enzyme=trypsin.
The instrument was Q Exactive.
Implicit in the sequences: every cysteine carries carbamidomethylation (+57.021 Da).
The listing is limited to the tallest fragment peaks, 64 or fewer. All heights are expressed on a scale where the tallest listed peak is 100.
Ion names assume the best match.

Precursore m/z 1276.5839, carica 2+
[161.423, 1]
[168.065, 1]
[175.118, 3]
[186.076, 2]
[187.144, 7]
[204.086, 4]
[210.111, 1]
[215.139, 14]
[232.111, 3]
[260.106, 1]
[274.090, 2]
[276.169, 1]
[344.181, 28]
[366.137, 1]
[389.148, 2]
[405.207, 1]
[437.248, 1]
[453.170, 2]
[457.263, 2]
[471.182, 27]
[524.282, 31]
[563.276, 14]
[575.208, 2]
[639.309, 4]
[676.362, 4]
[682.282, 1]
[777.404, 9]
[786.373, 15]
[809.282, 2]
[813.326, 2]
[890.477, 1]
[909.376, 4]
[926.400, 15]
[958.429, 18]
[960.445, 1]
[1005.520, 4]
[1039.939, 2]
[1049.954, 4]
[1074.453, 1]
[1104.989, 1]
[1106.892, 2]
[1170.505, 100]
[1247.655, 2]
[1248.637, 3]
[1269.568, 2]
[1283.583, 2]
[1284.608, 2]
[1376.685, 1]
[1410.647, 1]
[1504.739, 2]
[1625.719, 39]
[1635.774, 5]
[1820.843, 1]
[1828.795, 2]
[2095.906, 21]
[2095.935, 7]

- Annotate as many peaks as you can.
  175.118 y1, 437.248 y3, 524.282 y4, 639.309 y5, 786.373 y6, 958.429 y8, 1170.505 y10, 1283.583 y11, 1625.719 y14, 2095.906 y19, 1104.989 y20^2, 215.139 b2, 344.181 b3, 457.263 b4, 1269.568 b12, 1039.939 y19-NH3^2, 187.144 a2, 471.182 internal PGNSD

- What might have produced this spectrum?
  TLEIPGNSDPNMIPDGDFN[Deamidated]SYVR, very strong